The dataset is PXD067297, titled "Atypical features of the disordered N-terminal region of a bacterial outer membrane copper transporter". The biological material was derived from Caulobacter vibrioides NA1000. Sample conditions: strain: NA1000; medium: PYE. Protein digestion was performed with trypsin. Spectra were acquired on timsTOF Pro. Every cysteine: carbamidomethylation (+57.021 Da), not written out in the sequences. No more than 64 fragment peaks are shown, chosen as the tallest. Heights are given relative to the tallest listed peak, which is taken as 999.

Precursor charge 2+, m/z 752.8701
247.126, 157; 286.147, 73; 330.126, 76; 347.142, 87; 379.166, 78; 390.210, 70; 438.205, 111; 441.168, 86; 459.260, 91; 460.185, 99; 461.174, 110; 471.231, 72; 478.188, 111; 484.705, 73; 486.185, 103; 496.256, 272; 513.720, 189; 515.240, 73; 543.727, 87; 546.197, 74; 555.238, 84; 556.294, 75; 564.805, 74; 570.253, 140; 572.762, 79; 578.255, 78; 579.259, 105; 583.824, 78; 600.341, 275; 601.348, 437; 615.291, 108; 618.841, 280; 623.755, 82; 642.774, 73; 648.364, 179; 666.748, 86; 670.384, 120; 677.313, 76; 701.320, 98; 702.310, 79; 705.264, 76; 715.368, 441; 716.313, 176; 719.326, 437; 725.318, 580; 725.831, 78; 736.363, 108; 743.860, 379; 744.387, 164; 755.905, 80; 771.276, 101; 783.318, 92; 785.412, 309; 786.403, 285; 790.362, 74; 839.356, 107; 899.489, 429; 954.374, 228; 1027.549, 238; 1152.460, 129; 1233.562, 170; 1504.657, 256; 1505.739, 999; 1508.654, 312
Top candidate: GFGDTQIADPLNTR
Conf.: 99%
PTMs: none; Chemical formula: C64H101N19O23; Calculated mass: 1503.7318 Da; Precursor error: -4.1 ppm; Explained intensity: 29%; Bonds covered: 7 of 13; Protein's organism: Caulobacter vibrioides; Neutral mass: 1503.726 Da; Termini: one end was not made by the enzyme; Order not shown by the fragments: G1-D4, P10-L11, N12-R14
Explained peaks: 715.368 y6, 719.326 b7, 899.489 y8, 743.860 prec-H2O^2, 786.403 y7, 600.341 y5, 1027.549 y9, 478.188 b5, 460.185 b5-H2O, 701.320 b7-H2O, 702.310 b7-NH3, 556.294 y10-NH3^2, 564.805 y10^2, 790.362 b8, 390.210 y3